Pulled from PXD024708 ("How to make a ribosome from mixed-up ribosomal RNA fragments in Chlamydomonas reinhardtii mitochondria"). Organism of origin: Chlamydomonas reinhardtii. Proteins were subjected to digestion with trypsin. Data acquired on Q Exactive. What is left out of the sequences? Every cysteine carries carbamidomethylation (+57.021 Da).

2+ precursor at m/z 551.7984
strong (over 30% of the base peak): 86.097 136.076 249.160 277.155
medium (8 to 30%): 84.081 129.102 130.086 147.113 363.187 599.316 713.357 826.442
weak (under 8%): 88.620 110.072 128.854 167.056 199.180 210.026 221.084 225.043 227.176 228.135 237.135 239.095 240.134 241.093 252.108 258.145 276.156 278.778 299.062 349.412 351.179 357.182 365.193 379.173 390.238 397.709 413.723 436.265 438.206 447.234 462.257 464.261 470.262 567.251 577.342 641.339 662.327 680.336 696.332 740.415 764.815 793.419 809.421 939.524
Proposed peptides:
1) YLINHVSEK (confidence 99%)
Theoretical neutral mass: 1101.5819 Da
Precursor mass error: +0.4 ppm
Intensity explained: 92%
Protein match: ATP synthase subunit alpha (atpA, Q96550)
Organism: Chlamydomonas reinhardtii
Fragment ions:
m/z 84.081: imm K-NH3
m/z 86.097: imm L/I
m/z 110.072: imm H
m/z 129.102: y1-H2O
m/z 130.086: y1-NH3
m/z 136.076: imm Y
m/z 147.113: y1
m/z 199.180: LI-CO internal
m/z 227.176: LI internal
m/z 228.135: IN internal
m/z 237.135: HV internal
m/z 249.160: a2
m/z 252.108: NH internal
m/z 258.145: y2-H2O
m/z 276.156: y2
m/z 277.155: b2
m/z 351.179: NHV internal
m/z 357.182: y6++
m/z 363.187: y3
m/z 365.193: INH internal
m/z 390.238: b3
m/z 413.723: y7++
m/z 438.206: NHVS internal
m/z 462.257: y4
m/z 464.261: INHV internal
m/z 470.262: y8++
m/z 599.316: y5
m/z 641.339: b5
m/z 696.332: y6-NH3
m/z 713.357: y6
m/z 740.415: b6
m/z 826.442: y7
m/z 939.524: y8